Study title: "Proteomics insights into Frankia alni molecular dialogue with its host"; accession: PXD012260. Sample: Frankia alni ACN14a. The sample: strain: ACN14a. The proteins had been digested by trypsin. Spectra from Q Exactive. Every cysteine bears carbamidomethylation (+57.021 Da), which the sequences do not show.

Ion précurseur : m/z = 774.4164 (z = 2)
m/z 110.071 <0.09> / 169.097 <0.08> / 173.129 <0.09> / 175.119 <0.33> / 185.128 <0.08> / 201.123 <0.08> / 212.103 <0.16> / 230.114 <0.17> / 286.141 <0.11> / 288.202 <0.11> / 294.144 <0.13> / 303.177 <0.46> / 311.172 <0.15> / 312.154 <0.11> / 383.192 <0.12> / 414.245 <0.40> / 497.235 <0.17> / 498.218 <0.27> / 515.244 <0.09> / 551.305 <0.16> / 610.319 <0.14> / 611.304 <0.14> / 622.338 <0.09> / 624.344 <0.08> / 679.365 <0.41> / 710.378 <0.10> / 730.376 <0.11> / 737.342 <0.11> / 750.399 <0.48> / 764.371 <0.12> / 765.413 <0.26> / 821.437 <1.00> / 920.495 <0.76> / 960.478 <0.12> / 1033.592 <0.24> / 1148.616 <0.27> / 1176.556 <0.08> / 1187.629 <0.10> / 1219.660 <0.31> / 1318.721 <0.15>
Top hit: QTVADLVAAGAHPAAR
Confidence in the match: high, 99%
Modifications: none; Elemental formula: C66H110N22O21; Calculated monoisotopic mass: 1546.8216 Da; Share of listed intensity explained: 81%; Backbone bonds with an ion: 13 of 15; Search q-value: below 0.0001; Protein: Indole-3-glycerol phosphate synthase (trpC, Q0RFX9); Residues: 249-264; Observed mass: 1546.818 Da; Order not fixed by the main ion series: P13-A15
Ion assignments: H immonium 110.071, int. PA 169.097, int. TV-CO 173.129, y1 175.119, int. TV 201.123, b2-H2O 212.103, b2 230.114, int. VAD 286.141, b3-H2O 311.172, b3-NH3 312.154, b4-NH3 383.192, y4 414.245, b5-H2O 497.235, b5-NH3 498.218, b5 515.244, y5 551.305, b6-NH3 611.304, y6 622.338, y7 679.365, y15++ 710.378, y8 750.399, parent-H2O++ 765.413, y9 821.437, y10 920.495, y11 1033.592, y12 1148.616, y13 1219.660, y14 1318.721